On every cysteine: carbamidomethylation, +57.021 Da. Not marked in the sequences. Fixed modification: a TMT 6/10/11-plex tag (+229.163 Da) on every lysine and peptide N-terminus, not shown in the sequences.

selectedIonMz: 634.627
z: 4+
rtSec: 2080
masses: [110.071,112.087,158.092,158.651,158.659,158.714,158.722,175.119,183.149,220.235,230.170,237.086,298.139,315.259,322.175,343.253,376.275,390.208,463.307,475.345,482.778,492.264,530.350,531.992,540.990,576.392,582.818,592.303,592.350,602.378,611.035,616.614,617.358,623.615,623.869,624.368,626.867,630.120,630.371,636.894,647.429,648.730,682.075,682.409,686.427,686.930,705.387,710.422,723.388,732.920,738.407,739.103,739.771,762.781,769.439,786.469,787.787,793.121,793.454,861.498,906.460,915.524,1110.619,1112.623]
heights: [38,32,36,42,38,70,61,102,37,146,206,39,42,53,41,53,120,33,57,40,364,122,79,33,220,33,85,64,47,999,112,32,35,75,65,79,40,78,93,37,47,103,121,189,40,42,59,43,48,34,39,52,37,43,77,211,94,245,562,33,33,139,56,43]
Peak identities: {"175.119": "y1", "390.208": "y4", "592.303": "y6", "705.387": "y7", "915.524": "y9", "636.894": "y10^2", "686.427": "y11^2", "786.469": "y13^2", "682.075": "y15^3", "492.264": "b2", "482.778": "b4^2", "582.818": "b6^2", "540.990": "b8^3", "611.035": "b10^3", "648.730": "b11^3", "682.409": "b12^3", "787.787": "b16^3", "158.092": "y1-17", "630.120": "parent-18^4", "630.371": "parent-17^4", "112.087": "R-17 immonium", "230.170": "intact tag", "686.930": "y11^2 13C"}
Proposed sequence: FDKDAEVKPIITTSAGR
Confidence in the match: 0.99
Mods: only the fixed ones; Elemental formula: C105[13C]12H194N25[15N]3O33; Theoretical neutral mass: 2534.4677 Da; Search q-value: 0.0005; Protein: Glucan biosynthesis protein D (E8L03_05290, A0ABX6NCQ1); Protein's organism: Oceanidesulfovibrio marinus; Order not shown by the fragments: F1-D2, K3-D4, A5-E6, P9-I10, S14-G16

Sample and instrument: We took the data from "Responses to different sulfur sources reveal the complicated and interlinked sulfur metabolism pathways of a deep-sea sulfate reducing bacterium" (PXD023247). Organism: Oceanidesulfovibrio marinus. Experimental condition: run type: fraction series; strain: CS1; material: cells. Peptides were generated by digestion with trypsin. Data were collected with HCD fragmentation on Q Exactive Plus.